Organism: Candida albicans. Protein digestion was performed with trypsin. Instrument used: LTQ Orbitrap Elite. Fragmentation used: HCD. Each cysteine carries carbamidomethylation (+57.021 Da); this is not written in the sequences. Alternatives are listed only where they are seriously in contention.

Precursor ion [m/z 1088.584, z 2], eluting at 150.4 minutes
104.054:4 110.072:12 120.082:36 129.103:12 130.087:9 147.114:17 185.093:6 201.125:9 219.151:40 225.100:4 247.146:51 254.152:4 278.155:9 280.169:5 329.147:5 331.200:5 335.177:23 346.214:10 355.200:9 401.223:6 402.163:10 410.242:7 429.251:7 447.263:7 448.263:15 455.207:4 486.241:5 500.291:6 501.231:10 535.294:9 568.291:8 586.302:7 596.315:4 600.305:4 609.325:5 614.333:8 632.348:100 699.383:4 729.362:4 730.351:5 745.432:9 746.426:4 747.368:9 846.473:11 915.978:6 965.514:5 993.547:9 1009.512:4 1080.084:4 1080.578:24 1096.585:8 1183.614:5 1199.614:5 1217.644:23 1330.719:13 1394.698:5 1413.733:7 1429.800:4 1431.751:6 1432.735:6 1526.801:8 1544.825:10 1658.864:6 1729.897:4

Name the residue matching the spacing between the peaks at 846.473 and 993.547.
The gap is 147.074, which matches phenylalanine (F), residue mass 147.068.

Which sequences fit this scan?
#1 FVVTANDVIHSFTIPSLGMK [99%]

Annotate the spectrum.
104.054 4 immonium M
110.072 12 immonium H
120.082 36 immonium F
129.103 12 y1-H2O
130.087 9 y1-NH3
147.114 17 y1
185.093 6 internal-PS
201.125 9 internal-VT
219.151 40 a2
225.100 4 internal-HS
247.146 51 b2
254.152 4 none
278.155 9 y2
280.169 5 none
329.147 5 internal-NDV
331.200 5 none
335.177 23 y3
346.214 10 b3
355.200 9 internal-PSLG
401.223 6 none
402.163 10 internal-TAND
410.242 7 none
429.251 7 b4-H2O
447.263 7 b4
448.263 15 y4
455.207 4 none
486.241 5 internal-PSLGM
500.291 6 b5-H2O
501.231 10 none
535.294 9 y5
568.291 8 none
586.302 7 none
596.315 4 none
600.305 4 none
609.325 5 y11++
614.333 8 b6-H2O
632.348 100 b6
699.383 4 none
729.362 4 b7-H2O
730.351 5 b7-NH3
745.432 9 y7
746.426 4 none
747.368 9 b7
846.473 11 y8
915.978 6 y17++
965.514 5 y18++
993.547 9 y9
1009.512 4 none
1080.084 4 precursor-NH3++
1080.578 24 y10
1096.585 8 b10
1183.614 5 b11
1199.614 5 y11-H2O
1217.644 23 y11
1330.719 13 y12
1394.698 5 none
1413.733 7 b13-H2O
1429.800 4 y13
1431.751 6 b13
1432.735 6 none
1526.801 8 b14-H2O
1544.825 10 b14
1658.864 6 y15
1729.897 4 y16

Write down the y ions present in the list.
y1, y2, y3, y4, y5, y7, y8, y9, y10, y11, y12, y13, y15, y16, y17 and y18.

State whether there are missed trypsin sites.
No.

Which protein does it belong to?
Cytochrome c oxidase subunit 2 (COX2, Q9B8D8), residues 166 to 185.

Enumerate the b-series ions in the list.
b2, b3, b4, b6, b7, b10, b11, b13 and b14.